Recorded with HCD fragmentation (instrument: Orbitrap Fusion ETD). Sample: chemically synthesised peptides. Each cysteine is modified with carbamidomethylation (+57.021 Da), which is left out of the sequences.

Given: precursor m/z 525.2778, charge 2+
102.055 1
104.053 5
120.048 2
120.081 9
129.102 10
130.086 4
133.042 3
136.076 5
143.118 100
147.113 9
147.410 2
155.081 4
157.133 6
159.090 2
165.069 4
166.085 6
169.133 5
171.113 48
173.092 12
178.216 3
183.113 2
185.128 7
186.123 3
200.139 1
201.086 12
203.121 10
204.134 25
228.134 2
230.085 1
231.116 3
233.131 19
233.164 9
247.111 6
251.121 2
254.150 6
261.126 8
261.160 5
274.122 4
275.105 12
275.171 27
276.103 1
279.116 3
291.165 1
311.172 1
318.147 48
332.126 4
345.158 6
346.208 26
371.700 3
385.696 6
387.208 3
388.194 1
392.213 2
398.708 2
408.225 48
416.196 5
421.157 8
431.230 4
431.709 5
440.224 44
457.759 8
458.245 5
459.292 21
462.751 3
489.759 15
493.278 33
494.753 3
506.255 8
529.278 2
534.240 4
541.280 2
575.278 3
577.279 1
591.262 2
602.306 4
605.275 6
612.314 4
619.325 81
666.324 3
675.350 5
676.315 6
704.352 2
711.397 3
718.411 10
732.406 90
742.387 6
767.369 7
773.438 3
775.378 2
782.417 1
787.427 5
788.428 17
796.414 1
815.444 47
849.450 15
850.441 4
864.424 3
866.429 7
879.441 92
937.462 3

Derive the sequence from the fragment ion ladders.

Converting the precursor at m/z 525.2778 (2+) to neutral mass gives 1048.541 Da.

We read the y series from the C-terminus, starting from water plus a proton (19.018):
y1 147.113: +128.095 = K
y2 204.134: +57.021 = G
y3 275.171: +71.037 = A
y4 346.208: +71.037 = A
y5 459.292: +113.084 = L/I
y6 619.325: +160.033 = C(+57.02)
y7 732.406: +113.081 = L/I
y8 879.441: +147.035 = M(+15.99)
Beyond the last y ion, up to the whole peptide (MH+): 170.11 = a gap that fits A + V, or G + L/I (order open)

Starting from a proton (1.007), the b series reads from the N-terminus:
b2 171.113: +170.106 = a gap that fits A + V, or G + L/I (order open)
b3 318.147: +147.034 = M(+15.99)
b4 431.230: +113.083 = L/I
b5 591.262: +160.032 = C(+57.02)
b6 704.352: +113.090 = L/I
b7 775.378: +71.026 = A
Step from the final b ion to the whole peptide (MH+ - H2O): 256.16 = a gap that fits K + Q (order open)

Sequence with mass gaps: <170.106>M(+15.99)LCLAAGK. Any L could be I.

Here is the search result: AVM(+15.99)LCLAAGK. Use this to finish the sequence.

AV weighs 170.106, for the gap of 170.106.
Its calculated mass is 1048.541 Da, and the precursor gives 1048.541.

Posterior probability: 99%
Peak identities: 104.053 = imm(M); 129.102 = y1-H2O; 130.086 = y1-NH3; 133.042 = imm(C(cam)); 143.118 = a2; 147.113 = y1; 157.133 = int(LA-CO); 171.113 = b2; 185.128 = int(LA); 186.123 = y2-H2O; 204.134 = y2; 233.131 = int(M(+15.99)L-CO); 247.111 = int(VM(+15.99)); 254.150 = b3-CH4SO; 261.126 = int(M(+15.99)L); 274.122 = int(LC); 275.171 = y3; 318.147 = b3; 345.158 = int(CLA); 346.208 = y4; 387.208 = int(LCL); 408.225 = y8-CH4SO^2; 416.196 = int(CLAA); 421.157 = int(M(+15.99)LC); 431.230 = b4; 431.709 = y8-NH3^2; 440.224 = y8^2; 457.759 = y9-CH4SO^2; 458.245 = int(LCLA); 459.292 = y5; 489.759 = y9^2; 493.278 = prec-CH4SO^2; 534.240 = int(M(+15.99)LCL); 591.262 = b5; 619.325 = y6; 704.352 = b6; 732.406 = y7; 775.378 = b7; 782.417 = b8-CH4SO; 815.444 = y8-CH4SO; 879.441 = y8